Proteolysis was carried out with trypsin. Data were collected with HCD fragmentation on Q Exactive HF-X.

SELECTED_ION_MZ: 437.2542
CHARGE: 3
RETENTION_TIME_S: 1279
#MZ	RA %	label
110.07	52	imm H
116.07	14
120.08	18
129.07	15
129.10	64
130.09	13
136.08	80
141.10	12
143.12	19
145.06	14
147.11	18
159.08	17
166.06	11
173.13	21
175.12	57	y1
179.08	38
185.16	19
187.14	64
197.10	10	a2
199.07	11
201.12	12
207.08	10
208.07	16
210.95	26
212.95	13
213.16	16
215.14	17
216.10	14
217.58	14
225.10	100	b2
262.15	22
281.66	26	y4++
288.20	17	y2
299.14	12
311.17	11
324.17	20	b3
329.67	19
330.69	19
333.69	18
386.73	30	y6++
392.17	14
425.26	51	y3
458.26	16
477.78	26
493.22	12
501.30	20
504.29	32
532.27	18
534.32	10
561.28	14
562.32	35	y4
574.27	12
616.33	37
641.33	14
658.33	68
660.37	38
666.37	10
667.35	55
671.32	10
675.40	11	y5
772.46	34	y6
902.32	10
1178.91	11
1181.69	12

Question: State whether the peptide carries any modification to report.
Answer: Nope.

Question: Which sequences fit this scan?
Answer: SHVLTPLHHIR
Estimated confidence: near certain

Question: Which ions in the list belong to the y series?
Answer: y1, y2, y3, y4, y5 and y6.